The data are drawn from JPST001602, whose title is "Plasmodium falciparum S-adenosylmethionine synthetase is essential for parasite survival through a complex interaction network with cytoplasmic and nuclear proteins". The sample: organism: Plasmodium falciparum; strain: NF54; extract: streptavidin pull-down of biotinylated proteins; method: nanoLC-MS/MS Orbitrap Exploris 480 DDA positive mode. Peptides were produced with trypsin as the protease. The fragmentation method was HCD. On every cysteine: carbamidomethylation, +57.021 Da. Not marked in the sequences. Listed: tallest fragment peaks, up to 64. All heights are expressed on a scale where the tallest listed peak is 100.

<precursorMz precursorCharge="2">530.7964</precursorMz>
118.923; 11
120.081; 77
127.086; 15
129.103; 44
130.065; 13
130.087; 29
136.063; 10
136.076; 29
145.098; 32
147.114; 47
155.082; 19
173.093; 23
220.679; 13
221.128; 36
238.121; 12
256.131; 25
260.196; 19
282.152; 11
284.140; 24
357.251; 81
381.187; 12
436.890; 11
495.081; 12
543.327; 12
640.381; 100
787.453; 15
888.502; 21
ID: ATTFPWPIK (near certain, 99%)
Modifications: none
Molecular formula: C53H77N11O12
Mass error: +2.8 ppm
Intensity explained: 75%
Bonds covered: 7 of 8
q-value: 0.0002
Cleavage: one end was not made by the enzyme
Residues whose order the peaks leave open: A1-T2
Matched peaks:
118.923; 11 ?
120.081; 77 imm(F)
127.086; 15 ?
129.103; 44 y_1-H2O
130.065; 13 ?
130.087; 29 y_1-NH3
136.063; 10 ?
136.076; 29 ?
145.098; 32 a_2
147.114; 47 y_1
155.082; 19 b_2-H2O
173.093; 23 b_2
220.679; 13 ?
221.128; 36 ?
238.121; 12 ?
256.131; 25 b_3-H2O
260.196; 19 y_2
282.152; 11 ?
284.140; 24 PW internal
357.251; 81 y_3
381.187; 12 ?
436.890; 11 ?
495.081; 12 ?
543.327; 12 y_4
640.381; 100 y_5
787.453; 15 y_6
888.502; 21 y_7